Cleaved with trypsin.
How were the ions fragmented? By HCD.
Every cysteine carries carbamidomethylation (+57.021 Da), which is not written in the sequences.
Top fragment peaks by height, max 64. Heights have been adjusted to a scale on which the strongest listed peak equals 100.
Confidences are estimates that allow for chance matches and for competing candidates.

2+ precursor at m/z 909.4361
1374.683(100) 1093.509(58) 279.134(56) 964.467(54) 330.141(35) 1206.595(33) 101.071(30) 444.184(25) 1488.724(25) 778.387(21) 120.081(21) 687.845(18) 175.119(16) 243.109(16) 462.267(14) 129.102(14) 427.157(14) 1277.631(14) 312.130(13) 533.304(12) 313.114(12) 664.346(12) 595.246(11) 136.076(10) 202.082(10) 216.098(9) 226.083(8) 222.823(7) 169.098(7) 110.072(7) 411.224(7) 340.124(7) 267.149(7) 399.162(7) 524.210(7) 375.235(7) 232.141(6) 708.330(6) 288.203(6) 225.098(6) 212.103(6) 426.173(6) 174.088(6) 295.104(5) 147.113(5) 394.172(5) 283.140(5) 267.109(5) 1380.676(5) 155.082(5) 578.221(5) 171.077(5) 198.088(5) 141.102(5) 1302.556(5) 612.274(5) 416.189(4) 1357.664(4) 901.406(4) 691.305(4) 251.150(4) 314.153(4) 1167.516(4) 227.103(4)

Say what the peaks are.
101.071 = Q immonium; 141.102 = internal-PA-CO; 169.098 = internal-PA; 174.088 = a(2); 175.119 = y(1); 198.088 = internal-SQ-H2O; 202.082 = b(2); 212.103 = internal-NP; 216.098 = internal-SQ; 243.109 = internal-QN; 283.140 = internal-NPA; 288.203 = y(2); 312.130 = b(3)-H2O; 313.114 = b(3)-NH3; 330.141 = b(3); 375.235 = y(3); 411.224 = internal-PALE; 416.189 = a(4); 426.173 = b(4)-H2O; 427.157 = b(4)-NH3; 444.184 = b(4); 462.267 = y(4); 524.210 = b(5)-NH3; 533.304 = y(5); 595.246 = b(6)-NH3; 612.274 = b(6); 664.346 = y(6); 687.845 = y(12)²⁺; 708.330 = b(7)-NH3; 778.387 = y(7); 964.467 = y(8); 1093.509 = y(9); 1206.595 = y(10); 1277.631 = y(11); 1357.664 = y(12)-NH3; 1374.683 = y(12); 1488.724 = y(13)

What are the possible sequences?
1. NSQNPALEWNMASSIR	secure, 99%